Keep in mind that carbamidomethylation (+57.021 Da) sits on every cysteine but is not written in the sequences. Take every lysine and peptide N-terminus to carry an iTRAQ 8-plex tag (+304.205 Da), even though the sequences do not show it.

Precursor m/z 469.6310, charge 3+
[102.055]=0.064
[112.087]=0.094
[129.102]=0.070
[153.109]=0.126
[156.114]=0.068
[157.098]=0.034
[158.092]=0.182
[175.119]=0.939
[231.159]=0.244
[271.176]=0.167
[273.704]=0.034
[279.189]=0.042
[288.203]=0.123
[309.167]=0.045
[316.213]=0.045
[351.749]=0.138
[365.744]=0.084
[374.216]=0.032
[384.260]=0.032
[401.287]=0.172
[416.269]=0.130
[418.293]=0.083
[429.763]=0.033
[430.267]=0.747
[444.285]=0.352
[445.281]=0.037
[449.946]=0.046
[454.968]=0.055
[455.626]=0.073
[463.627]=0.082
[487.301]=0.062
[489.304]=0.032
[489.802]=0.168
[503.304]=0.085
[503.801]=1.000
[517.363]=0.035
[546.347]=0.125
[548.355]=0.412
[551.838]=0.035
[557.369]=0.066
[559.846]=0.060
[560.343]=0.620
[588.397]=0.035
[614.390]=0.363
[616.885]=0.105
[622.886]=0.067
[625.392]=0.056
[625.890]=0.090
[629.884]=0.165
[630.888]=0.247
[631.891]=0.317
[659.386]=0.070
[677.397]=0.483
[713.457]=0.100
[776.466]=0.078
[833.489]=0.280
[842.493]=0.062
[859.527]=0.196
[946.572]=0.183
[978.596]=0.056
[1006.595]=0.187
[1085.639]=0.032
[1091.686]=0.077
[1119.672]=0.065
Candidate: RLGVEFLLR
Match confidence: confident
Chemical formula: C58[13C]7H111N18[15N]O15
Theoretical neutral mass: 1405.8712 Da
Precursor error: -0.0 ppm
Matched intensity: 72%
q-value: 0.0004
Organism: Phaeodactylum tricornutum
Residues whose order the peaks leave open: none
Fragment assignments: 102.06 (imm. E), 112.09 (imm. R-NH3), 129.10 (int GV-CO), 157.10 (int GV), 158.09 (y1-NH3+), 175.12 (y1+), 231.16 (b1++), 271.18 (y2-NH3+), 279.19 (b2-NH3++), 288.20 (y2+), 316.21 (b3++), 365.74 (b4++), 384.26 (y3-NH3+), 401.29 (y3+), 430.27 (b5++), 463.63 (precursor-H2O+++), 503.80 (b6++), 548.36 (y4+), 557.37 (b2-NH3+), 560.34 (b7++), 614.39 (b3-NH3+), 616.89 (b8++), 659.39 (y5-H2O+), 677.40 (y5+), 713.46 (b4-NH3+), 776.47 (y6+), 833.49 (y7+), 842.49 (b5-NH3+), 859.53 (b5+), 946.57 (y8+), 978.60 (a6+), 1006.60 (b6+), 1091.69 (a7+), 1119.67 (b7+)

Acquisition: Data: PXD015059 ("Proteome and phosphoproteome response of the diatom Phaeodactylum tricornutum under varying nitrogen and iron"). This sample is of Phaeodactylum tricornutum origin. Recorded for this sample: material: cells. Protease for the digest: trypsin. The experiment used LTQ Orbitrap Velos as its mass spectrometer.